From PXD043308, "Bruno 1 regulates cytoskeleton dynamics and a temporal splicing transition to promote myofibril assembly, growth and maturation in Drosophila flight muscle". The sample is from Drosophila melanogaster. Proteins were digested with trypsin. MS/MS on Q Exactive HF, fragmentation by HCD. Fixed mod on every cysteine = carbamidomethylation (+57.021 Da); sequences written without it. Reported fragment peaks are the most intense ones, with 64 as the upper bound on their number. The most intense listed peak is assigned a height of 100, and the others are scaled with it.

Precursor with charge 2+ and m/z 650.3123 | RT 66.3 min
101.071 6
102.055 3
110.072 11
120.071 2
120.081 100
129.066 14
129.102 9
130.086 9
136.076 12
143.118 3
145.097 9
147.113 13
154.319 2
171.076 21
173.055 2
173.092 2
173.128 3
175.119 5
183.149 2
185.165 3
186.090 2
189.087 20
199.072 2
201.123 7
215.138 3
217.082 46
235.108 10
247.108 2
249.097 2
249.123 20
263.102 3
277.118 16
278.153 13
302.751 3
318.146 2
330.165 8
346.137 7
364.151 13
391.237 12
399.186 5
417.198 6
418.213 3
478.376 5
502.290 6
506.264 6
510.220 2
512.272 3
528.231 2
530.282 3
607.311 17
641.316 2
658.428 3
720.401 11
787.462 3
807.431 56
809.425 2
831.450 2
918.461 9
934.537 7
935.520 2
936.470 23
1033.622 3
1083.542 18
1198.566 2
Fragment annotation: 102.055 -> immonium E, 120.081 -> immonium F, 129.102 -> y1-H2O, 130.086 -> y1-NH3, 147.113 -> y1, 173.128 -> int SL-CO, 189.087 -> a2, 199.072 -> b2-H2O, 201.123 -> int SL, 215.138 -> int LT, 217.082 -> b2, 235.108 -> int DF-CO, 249.123 -> int FE-CO, 263.102 -> int DF, 277.118 -> int FE, 278.153 -> y2, 330.165 -> int ESL, 346.137 -> b3-H2O, 364.151 -> b3, 391.237 -> y3, 417.198 -> int SLTD, 506.264 -> y4, 607.311 -> y5, 720.401 -> y6, 807.431 -> y7, 918.461 -> y8-H2O, 936.470 -> y8, 1083.542 -> y9, 1198.566 -> y10
Rank 1: TDFESLTDLMK
Estimated probability: 99%
Elemental formula: C56H90N12O21S | Precursor mass error: +2.8 ppm | Matched intensity: 74% | Cleavages seen: 10 of 10 | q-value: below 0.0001 | Stretches of unproven order: none